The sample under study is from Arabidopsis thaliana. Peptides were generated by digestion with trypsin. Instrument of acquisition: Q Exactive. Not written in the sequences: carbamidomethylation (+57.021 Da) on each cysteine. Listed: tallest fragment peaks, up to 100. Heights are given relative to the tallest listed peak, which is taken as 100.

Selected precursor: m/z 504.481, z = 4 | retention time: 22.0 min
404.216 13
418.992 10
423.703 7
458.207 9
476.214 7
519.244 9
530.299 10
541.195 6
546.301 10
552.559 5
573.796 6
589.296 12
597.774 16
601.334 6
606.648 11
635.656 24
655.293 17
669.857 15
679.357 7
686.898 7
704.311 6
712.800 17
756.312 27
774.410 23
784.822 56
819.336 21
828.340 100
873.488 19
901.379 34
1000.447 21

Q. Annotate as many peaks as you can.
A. 404.216 -> y4, 519.244 -> y5, 901.379 -> y8, 1000.447 -> y9, 597.774 -> y11^2+, 655.293 -> y12^2+, 712.800 -> y13^2+, 756.312 -> y14^2+, 784.822 -> y15^2+, 828.340 -> y16^2+, 552.559 -> y16^3+, 819.336 -> y16-18^2+

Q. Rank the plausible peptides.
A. VLFSGSDDGHVNMHDAEGK (very strong, 99%)

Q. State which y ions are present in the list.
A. y4, y5, y8, y9, y11, y12, y13, y14, y15 and y16.